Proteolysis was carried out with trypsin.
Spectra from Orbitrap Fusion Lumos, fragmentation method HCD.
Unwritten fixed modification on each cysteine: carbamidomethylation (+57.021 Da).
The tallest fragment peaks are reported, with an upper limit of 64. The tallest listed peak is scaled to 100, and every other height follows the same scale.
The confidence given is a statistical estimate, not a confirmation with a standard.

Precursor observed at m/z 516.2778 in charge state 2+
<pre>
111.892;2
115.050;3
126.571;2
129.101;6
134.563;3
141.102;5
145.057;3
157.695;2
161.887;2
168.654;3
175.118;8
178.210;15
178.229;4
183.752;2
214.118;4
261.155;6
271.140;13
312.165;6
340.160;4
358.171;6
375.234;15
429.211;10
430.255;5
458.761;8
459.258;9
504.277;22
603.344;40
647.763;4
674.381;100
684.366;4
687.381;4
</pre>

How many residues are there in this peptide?
Number of residues: 8.

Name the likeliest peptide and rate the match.
1. DK(+114.04)AVESLR (confident)

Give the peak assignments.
{"y1 +R": 175.12, "y3 +SL": 375.23, "y4 +E": 504.28, "y5 +V": 603.34, "y6 +A": 674.38, "y7++ +K(+114.04)": 458.76, "b2 +DK(+114.04)": 358.17, "b3 +A": 429.21, "b2-H2O": 340.16, "y7++ isotope": 459.26}